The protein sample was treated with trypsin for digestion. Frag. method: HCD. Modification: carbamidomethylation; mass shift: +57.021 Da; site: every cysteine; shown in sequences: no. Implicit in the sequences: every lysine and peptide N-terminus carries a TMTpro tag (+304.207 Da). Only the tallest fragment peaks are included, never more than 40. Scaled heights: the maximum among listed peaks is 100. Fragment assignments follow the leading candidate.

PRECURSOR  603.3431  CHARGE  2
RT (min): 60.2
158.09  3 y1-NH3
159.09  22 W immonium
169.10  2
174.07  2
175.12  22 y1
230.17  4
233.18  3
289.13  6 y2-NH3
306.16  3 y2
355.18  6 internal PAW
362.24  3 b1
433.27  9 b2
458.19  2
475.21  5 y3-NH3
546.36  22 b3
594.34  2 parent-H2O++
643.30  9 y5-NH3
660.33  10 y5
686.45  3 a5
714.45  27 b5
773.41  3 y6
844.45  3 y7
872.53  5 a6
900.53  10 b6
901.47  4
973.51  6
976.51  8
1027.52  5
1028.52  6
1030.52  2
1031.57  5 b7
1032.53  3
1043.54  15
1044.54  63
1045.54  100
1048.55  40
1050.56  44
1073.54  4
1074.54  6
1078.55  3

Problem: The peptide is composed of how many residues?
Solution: Length: 8 residues.

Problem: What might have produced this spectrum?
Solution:
  GALPAWMR [99%]

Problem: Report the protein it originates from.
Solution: Transmembrane protein 229A (Tmem229a, B9EJI9), residues 49 to 56.

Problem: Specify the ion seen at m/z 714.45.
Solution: The ion observed at m/z 714.45 is b5. It represents the first 5 residues (GALPA), charge 1+.

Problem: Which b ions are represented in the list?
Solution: b1, b2, b3, b5, b6 and b7.